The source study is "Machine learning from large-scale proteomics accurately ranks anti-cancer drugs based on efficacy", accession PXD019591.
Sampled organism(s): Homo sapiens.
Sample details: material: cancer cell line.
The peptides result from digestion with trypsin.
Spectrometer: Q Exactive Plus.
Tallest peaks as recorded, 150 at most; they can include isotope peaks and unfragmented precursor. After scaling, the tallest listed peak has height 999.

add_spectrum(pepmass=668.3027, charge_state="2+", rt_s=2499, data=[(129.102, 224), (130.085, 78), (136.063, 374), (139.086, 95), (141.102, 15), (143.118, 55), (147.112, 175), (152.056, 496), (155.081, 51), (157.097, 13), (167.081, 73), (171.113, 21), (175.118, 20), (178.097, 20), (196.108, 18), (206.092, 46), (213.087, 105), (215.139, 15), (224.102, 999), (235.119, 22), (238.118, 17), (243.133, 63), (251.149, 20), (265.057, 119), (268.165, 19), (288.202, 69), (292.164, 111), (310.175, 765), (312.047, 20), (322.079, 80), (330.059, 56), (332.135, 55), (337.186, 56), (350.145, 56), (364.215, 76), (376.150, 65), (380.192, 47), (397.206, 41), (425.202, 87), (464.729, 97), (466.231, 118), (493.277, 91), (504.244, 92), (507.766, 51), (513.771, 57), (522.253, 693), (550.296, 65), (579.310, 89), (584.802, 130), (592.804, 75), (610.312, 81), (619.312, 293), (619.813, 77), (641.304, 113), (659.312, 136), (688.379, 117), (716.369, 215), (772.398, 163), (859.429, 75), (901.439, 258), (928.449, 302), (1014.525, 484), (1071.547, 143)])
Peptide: S[Phospho]PGLELHPDYK, 99%
Theoretical neutral mass: 1334.5908 Da; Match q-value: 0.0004; Protein: Deoxynucleoside triphosphate triphosphohydrolase SAMHD1 (SAMHD1, Q9Y3Z3); Specificity: one end was not made by the enzyme; Order not shown by the fragments: none
Annotation: 129.10 y1-H2O, 130.09 y1-NH3, 143.12 int. GL-CO, 147.11 y1, 155.08 int. PG, 167.08 b2-H3PO4, 171.11 int. GL, 213.09 int. PD, 215.14 int. LE-CO, 224.10 b3-H3PO4, 235.12 int. HP, 243.13 int. LE, 251.15 int. LH, 265.06 b2, 268.17 int. PGL, 292.16 y2-H2O, 310.18 y2, 322.08 b3, 337.19 b4-H3PO4, 350.15 int. HPD, 376.15 int. PDY, 380.19 int. ELH, 397.21 int. PGLE, 425.20 y3, 464.73 b9-H3PO4 2+, 466.23 b5-H3PO4, 493.28 int. LELH, 504.24 y4-H2O, 507.77 y8 2+, 522.25 y4, 579.31 b6-H3PO4, 584.80 y10 2+, 619.31 prec-H3PO4 2+, 619.81 prec-H3PO4 2+ iso1, 641.30 y5-H2O, 659.31 y5, 716.37 b7-H3PO4, 772.40 y6, 901.44 y7, 928.45 b9-H3PO4, 1014.53 y8, 1071.55 y9